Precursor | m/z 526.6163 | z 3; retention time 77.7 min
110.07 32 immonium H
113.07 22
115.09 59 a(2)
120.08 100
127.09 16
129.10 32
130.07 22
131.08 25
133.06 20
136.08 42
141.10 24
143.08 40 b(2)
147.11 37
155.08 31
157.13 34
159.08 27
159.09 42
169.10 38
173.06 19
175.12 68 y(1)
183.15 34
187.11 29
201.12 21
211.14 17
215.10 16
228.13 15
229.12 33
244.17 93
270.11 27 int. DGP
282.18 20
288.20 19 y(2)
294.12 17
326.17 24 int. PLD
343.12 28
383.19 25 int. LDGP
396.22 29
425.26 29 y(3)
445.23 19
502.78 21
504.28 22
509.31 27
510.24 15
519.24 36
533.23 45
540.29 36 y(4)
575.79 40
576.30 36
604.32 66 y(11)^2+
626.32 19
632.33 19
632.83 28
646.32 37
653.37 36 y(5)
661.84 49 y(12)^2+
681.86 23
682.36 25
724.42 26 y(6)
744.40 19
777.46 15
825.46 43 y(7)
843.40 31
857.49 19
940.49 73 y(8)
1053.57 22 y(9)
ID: AALDGPLDTALDHLR - confident, 99%
PTMs: none
Chemical formula: C68H112N20O23
Calculated mass: 1576.8209 Da
Cleavages seen: 12 of 14
Protein match: Kinesin-like protein KIF1A (Kif1a, P33173)
Protein positions: 980-994
Organism: Mus musculus
Precursor neutral mass: 1576.827 Da
Stretches of unproven order: G5-P6

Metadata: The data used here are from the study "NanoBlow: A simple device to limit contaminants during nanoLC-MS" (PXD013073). Sample: Mus musculus. Sample conditions: material: brain tryptic digest; dose: 100 ng peptide injected. Proteolytic enzyme: trypsin. Fragmentation: HCD; instrument: Q Exactive.